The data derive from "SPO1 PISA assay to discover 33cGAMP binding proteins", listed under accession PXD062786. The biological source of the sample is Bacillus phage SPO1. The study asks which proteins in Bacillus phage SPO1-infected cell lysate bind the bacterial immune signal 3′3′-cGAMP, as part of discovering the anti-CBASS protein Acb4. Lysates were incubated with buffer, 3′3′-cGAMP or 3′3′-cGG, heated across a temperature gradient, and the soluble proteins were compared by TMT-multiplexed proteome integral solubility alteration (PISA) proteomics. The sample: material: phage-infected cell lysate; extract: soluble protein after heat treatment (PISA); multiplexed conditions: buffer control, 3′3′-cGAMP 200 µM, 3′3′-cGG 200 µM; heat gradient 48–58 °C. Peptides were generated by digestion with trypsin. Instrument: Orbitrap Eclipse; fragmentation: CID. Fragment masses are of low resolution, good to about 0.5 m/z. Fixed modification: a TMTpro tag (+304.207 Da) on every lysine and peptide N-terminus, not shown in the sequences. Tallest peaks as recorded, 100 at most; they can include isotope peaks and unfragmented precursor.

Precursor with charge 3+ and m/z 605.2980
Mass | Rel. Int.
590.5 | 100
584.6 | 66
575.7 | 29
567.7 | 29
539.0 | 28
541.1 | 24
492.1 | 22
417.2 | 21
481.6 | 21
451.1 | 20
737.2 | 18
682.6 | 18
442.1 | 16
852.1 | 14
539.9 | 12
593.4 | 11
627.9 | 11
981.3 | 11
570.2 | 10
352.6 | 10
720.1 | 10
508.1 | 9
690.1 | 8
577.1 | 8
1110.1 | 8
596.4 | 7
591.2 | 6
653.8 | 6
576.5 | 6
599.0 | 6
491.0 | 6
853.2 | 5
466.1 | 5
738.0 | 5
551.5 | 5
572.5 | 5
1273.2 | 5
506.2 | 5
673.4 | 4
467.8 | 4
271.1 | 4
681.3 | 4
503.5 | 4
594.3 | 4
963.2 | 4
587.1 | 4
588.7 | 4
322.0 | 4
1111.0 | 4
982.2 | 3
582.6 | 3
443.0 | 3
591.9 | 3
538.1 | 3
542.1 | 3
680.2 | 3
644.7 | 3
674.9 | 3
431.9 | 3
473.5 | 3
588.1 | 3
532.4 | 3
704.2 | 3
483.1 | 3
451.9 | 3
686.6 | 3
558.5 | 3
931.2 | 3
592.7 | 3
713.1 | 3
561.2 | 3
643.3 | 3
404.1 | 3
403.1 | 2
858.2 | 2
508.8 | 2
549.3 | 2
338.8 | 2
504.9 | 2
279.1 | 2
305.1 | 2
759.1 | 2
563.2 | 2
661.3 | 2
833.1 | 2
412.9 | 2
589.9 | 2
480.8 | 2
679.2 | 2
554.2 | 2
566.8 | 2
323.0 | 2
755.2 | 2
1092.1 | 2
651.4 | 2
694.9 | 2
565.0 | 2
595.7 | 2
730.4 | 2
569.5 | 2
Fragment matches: 322.0 y2, 352.6 b3++, 417.2 b4++, 442.1 b1, 443.0 b1 isotope, 481.6 b5++, 508.1 y3, 539.0 b6++, 541.1 b2, 542.1 b2 isotope, 567.7 b7++, 653.8 b9++, 680.2 y5, 686.6 y11++, 704.2 b3, 737.2 y6, 738.0 y6 isotope, 852.1 y7, 853.2 y7 isotope, 981.3 y8, 982.2 y8 isotope
Candidate: HVYEEDGATWFR
Est. probability: 0.99
Not ruled out: none close
Mods: only the fixed ones
Elemental formula: C77[13C]7H117N19[15N]2O24
Precursor mass error: -1.9 ppm
Intensity explained: 31%
Cleavages seen: 9 of 11
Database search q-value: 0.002
Neutral mass: 1812.872 Da
Termini: one end was not made by the enzyme
Stretches of unproven order: A8-T9, F11-R12